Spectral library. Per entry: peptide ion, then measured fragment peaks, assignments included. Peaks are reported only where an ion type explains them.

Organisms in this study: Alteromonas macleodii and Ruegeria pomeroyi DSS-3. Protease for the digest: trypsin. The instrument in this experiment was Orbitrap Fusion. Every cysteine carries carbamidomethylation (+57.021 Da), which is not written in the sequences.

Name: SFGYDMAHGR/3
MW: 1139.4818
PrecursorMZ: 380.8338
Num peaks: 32
158.0921 3 y1-NH3
175.1185 13 y1
185.1032 6 y3 2+
193.0967 63 internal GY-CO
195.0873 2 internal HG
207.1123 100 a2
209.1033 5 internal AH
219.0786 4 internal DM-CO
220.6210 3 y4 2+
221.0914 15 internal GY
232.1399 16 y2
235.1068 4 b2
247.0740 3 internal DM
251.1022 2 internal YD-CO
279.0969 6 internal YD
286.1410 5 y5 2+
336.1179 19 internal GYD
340.1421 2 internal MAH
343.6549 8 y6 2+
352.1710 4 y3-NH3
369.1984 25 y3
423.2082 2 y4-NH3
425.1862 4 y7 2+
440.2356 32 y4
453.6971 7 y8 2+
455.1703 2 internal DMAH
571.2755 27 y5
668.2916 2 y6-H2O
669.2771 4 y6-NH3
686.3018 38 y6
906.3854 2 y8
907.3896 2 y8 M+1
Confidence: 99%